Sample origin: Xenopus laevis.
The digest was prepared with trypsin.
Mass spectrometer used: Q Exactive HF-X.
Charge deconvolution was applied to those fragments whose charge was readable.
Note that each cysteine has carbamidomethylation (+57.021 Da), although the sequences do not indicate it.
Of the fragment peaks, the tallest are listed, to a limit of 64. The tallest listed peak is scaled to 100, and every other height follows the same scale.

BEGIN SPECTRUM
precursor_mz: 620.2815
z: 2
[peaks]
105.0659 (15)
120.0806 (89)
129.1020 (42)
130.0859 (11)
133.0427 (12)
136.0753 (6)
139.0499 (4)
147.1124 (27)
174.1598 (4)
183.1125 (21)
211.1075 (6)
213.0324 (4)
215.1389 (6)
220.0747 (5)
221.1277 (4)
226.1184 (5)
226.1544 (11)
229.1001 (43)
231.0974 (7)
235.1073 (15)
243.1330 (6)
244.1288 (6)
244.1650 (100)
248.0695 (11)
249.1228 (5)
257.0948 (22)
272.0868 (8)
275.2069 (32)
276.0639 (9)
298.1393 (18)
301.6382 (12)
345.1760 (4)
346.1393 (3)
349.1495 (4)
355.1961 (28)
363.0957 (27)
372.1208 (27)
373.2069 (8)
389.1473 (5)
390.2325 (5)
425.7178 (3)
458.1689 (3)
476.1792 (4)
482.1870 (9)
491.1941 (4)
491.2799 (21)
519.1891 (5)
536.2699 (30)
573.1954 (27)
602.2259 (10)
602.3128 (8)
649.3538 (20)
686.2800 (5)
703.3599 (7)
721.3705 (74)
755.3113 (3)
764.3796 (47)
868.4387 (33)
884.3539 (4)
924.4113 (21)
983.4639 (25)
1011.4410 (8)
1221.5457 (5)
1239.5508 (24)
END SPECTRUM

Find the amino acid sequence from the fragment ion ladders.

Precursor m/z 620.2815 at 2+ works out to 1238.548 Da neutral mass.

Starting from water plus a proton (19.018), the y series reads from the C-terminus:
y1 147.1124: +128.0946 = K
y2 244.1650: +97.0526 = P
y3 373.2069: +129.0419 = E
y4 536.2699: +163.0630 = Y
y5 649.3538: +113.0839 = L/I
y6 764.3796: +115.0258 = D
y7 924.4113: +160.0317 = C(+57.02)
y8 1011.4410: +87.0297 = S
Subtract the last y ion from the whole peptide (MH+): 228.11 = a gap, perhaps D + L/I, or E + V

What the steps support is <228.11>SCDLYEPK; they leave the rest open. L = Leu or Ile.

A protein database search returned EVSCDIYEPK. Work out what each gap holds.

EV accounts for the 228.11 gap (calc. 228.111).
The peptide's calculated mass is 1238.549 Da.

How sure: 99%
What each peak is: y2+ = 244.1650, y6+ = 764.3796, y1-H2O+ = 129.1020, y4+ = 536.2699, y3-H2O+ = 355.1961, internal SCD = 363.0957, b5-H2O+ = 573.1954, y1+ = 147.1124, parent+ = 1239.5508, y7+ = 924.4113, y5+ = 649.3538, b3-H2O+ = 298.1393, immonium C(cam) = 133.0427, y2-H2O+ = 226.1544, y1-NH3+ = 130.0859, y8+ = 1011.4410, y3+ = 373.2069, immonium Y = 136.0753, b2-H2O+ = 211.1075, b6-H2O+ = 686.2800, internal CDI = 389.1473, b4+ = 476.1792, b4-H2O+ = 458.1689